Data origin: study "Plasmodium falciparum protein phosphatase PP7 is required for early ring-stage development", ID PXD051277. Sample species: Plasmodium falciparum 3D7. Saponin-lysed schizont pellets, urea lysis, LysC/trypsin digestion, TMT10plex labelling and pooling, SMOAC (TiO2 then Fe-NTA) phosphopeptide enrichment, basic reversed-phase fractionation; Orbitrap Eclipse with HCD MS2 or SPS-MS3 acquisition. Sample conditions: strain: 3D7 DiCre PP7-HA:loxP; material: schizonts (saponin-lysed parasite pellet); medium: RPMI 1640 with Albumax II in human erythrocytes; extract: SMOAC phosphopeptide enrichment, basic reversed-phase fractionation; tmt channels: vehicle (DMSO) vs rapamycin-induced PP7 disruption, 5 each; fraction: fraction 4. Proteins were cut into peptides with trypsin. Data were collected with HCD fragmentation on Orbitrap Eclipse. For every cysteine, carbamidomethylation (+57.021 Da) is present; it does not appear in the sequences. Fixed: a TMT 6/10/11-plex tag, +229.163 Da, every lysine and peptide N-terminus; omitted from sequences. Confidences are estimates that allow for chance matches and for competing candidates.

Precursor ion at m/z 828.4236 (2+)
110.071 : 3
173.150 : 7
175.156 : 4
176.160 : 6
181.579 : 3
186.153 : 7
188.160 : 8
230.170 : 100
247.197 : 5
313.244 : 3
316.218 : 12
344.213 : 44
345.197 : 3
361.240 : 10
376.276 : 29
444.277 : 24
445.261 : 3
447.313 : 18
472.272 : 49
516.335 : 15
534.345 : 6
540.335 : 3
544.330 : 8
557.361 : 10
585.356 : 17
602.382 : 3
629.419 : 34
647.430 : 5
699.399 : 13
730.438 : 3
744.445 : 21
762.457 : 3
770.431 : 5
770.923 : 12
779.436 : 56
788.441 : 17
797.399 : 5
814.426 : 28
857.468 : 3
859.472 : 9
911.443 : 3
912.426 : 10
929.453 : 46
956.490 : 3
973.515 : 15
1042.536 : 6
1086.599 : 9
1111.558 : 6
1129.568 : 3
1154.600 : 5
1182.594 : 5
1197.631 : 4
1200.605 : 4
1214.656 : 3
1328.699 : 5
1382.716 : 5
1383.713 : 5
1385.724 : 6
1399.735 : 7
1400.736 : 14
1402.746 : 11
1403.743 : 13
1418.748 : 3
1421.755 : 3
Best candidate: NQLNDDIS(ph)AK - confident, 99%
Mods: phosphorylation on S8; Formula: C61[13C]8H117N16[15N]2O26P; Theoretical neutral mass: 1654.8333 Da; Error: -0.4 ppm; Explained intensity: 73%; Protein's organism: Plasmodium falciparum; Observed mass: 1654.833 Da; Residues the ladder does not order: none
Annotated peaks: tag ion 230.170 | a1+ 316.218 | b1+ 344.213 | y1+ 376.276 | a2+ 444.277 | y2+ 447.313 | b2+ 472.272 | y3-H3PO4+ 516.335 | a3+ 557.361 | b3+ 585.356 | y4-H3PO4+ 629.419 | b4+ 699.399 | y5-H3PO4+ 744.445 | prec-H3PO4++ 779.436 | b5-NH3+ 797.399 | b5+ 814.426 | y6-H3PO4+ 859.472 | b6-H2O+ 911.443 | b6-NH3+ 912.426 | b6+ 929.453 | y7-H3PO4+ 973.515 | b7+ 1042.536 | y8-H3PO4+ 1086.599 | b8-H3PO4+ 1111.558 | b9-H3PO4+ 1182.594 | y9-H3PO4+ 1214.656